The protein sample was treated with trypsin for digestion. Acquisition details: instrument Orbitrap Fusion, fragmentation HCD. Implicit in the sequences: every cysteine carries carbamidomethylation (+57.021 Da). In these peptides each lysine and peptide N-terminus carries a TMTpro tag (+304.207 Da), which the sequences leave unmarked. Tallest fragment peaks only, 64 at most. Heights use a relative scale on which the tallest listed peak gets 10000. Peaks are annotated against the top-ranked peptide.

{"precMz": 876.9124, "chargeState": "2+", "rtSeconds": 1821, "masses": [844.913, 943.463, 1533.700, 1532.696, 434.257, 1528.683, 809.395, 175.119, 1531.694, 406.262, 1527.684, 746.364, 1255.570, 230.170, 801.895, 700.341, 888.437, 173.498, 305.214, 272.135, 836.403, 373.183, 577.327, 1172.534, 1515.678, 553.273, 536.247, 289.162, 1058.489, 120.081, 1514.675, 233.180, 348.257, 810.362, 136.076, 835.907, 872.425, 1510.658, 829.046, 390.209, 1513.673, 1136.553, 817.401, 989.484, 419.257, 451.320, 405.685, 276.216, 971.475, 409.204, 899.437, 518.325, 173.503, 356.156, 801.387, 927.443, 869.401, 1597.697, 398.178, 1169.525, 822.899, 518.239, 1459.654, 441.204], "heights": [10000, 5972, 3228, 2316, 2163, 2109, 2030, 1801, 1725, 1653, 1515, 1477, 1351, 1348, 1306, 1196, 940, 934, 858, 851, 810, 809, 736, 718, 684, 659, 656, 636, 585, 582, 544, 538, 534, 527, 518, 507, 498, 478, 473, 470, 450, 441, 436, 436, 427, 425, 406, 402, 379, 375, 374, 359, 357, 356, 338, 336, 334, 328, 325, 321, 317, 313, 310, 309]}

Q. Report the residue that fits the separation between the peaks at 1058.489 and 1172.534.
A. The gap equals 114.045 and corresponds to asparagine (N), which has a residue mass of 114.043.

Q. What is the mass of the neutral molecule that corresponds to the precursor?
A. (m/z − 1.00728) × 2 = 1751.810 Da.

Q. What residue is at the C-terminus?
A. R = arginine.

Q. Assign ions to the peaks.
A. 175.119 = y1 | 289.162 = y2 | 390.209 = y3 | 553.273 = y4 | 700.341 = y5 | 801.387 = y6 | 872.425 = y7 | 943.463 = y8 | 1058.489 = y9 | 1172.534 = y10 | 434.257 = b1 | 810.362 = b4 | 272.135 = y2-NH3 | 373.183 = y3-NH3 | 536.247 = y4-NH3 | 1255.570 = y11-CH4SO | 746.364 = b4-CH4SO | 817.401 = b5-CH4SO | 888.437 = b6-CH4SO | 989.484 = b7-CH4SO | 1136.553 = b8-CH4SO | 406.262 = a1 | 844.913 = precursor-CH4SO(2+) | 120.081 = Imm-F | 136.076 = Imm-Y | 305.214 = whole tag

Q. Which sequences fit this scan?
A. EM[+15.9949]NDAATFYTNR, probability 99%

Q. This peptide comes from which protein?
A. Adenylyl cyclase-associated protein 2 (Cap2, P52481), residues 159 to 170.

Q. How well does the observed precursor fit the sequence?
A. Compared with the calculated m/z (876.9127), the error amounts to -0.4 ppm.

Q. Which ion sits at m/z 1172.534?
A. That's y10 at m/z 1172.534, in other words the last 10 residues (NDAATFYTNR), charge 1+.

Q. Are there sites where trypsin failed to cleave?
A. None were missed.